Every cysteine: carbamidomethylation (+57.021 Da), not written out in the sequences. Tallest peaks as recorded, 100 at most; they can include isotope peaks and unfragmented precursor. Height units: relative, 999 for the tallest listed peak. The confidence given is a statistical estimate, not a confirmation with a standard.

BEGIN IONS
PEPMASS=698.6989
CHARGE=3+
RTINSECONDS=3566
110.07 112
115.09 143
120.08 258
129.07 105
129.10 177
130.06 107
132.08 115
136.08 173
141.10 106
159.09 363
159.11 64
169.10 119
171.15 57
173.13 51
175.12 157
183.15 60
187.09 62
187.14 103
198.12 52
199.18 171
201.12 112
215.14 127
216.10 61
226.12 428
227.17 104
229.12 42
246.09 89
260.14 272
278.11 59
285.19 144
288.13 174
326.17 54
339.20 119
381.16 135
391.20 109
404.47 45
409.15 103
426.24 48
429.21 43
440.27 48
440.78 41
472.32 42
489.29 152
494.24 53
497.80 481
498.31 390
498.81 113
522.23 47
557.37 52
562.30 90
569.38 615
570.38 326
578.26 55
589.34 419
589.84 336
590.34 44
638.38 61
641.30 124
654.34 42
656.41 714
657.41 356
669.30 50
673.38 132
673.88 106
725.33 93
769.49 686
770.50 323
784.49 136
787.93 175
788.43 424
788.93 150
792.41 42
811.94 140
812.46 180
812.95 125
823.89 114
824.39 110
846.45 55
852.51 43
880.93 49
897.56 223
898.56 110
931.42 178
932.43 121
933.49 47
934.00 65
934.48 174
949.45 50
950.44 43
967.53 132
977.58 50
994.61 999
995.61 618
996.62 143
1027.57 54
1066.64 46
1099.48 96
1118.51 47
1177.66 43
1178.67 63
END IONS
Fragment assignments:
175.12  y1
472.32  y4
569.38  y5
285.19  y5^2
656.41  y6
769.49  y7
897.56  y8
994.61  y9
497.80  y9^2
246.09  b3
409.15  b4
522.23  b5
669.30  b6
1099.48  b11
440.27  y8-H2O^2
977.58  y9-NH3
489.29  y9-NH3^2
381.16  a4
494.24  a5
141.10  AP-CO internal
169.10  AP internal
173.13  LS-CO internal
198.12  PQ-CO internal
199.18  LL-CO internal
201.12  LS internal
216.10  SQ internal
226.12  PQ internal
227.17  LL internal
278.11  GGY internal
339.20  PQL internal
391.20  GGYL internal
426.24  PQLS internal
120.08  immonium F
136.08  immonium Y
440.78  y8-H2O^2+i
498.31  y9^2+i
498.81  y9^2+2i
570.38  y5+i
657.41  y6+i
770.50  y7+i
898.56  y8+i
995.61  y9+i
996.62  y9+2i
Possible peptides:
- MGGYLFSGSQAPQLSPALLR with an M+1 precursor (fairly high)
Share of listed intensity explained: 58%
Species: Homo sapiens
Precursor neutral mass: 2093.075 Da (M+1 peak)
Order not shown by the fragments: M1-G3, S7-A11, A17-L19

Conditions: The sample is from Homo sapiens. Protease used: trypsin. Peptides were fragmented with HCD.